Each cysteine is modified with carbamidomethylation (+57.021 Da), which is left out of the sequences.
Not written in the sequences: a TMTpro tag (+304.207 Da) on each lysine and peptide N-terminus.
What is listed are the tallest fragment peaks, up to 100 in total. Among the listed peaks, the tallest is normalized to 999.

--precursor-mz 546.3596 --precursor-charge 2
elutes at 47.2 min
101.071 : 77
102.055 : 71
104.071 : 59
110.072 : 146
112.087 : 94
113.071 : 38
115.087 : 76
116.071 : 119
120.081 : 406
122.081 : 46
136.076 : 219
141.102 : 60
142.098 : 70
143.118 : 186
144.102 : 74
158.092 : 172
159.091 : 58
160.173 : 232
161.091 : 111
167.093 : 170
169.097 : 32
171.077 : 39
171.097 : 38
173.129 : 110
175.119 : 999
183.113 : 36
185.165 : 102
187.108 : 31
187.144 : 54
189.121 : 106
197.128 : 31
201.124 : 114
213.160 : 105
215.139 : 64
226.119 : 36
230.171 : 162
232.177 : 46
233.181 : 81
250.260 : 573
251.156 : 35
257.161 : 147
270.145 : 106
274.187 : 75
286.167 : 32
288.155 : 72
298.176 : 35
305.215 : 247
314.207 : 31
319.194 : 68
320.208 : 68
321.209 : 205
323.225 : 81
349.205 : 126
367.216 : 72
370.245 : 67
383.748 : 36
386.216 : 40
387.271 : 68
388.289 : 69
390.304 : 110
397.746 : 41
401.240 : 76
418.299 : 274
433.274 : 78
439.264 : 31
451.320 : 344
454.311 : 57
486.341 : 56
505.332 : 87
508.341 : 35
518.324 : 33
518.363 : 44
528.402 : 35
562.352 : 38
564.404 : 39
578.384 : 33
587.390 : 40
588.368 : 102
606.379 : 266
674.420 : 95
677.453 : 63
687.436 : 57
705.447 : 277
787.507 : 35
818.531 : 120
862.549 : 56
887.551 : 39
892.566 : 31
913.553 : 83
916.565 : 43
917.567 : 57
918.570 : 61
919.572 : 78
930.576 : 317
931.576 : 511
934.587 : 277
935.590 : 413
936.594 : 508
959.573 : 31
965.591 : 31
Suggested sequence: LSTVLVR
Confidence: high, 99%
Also possible: none close
Modifications: only the fixed ones
Formula: C43[13C]7H91N11[15N]2O13
Mass error: +1.1 ppm
Backbone bonds with an ion: 6 of 6
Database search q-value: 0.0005
Neutral mass: 1090.705 Da
Identified fragments: 175.119 y1 | 274.187 y2 | 387.271 y3 | 486.341 y4 | 587.390 y5 | 674.420 y6 | 418.299 b1 | 505.332 b2 | 606.379 b3 | 705.447 b4 | 818.531 b5 | 158.092 y1-NH3 | 257.161 y2-NH3 | 370.245 y3-NH3 | 588.368 b3-H2O | 687.436 b4-H2O | 390.304 a1 | 578.384 a3 | 677.453 a4 | 270.145 internal STV-H2O | 288.155 internal STV | 314.207 internal TVL | 401.240 internal STVL | 112.087 immonium R-NH3 | 305.215 intact tag

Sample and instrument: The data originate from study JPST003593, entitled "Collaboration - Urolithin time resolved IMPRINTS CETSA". The sample was obtained from Homo sapiens. Sample details: strain: HEK293; material: cells; fraction: 18. The digesting enzyme was trypsin. These are HCD spectra acquired on Q Exactive.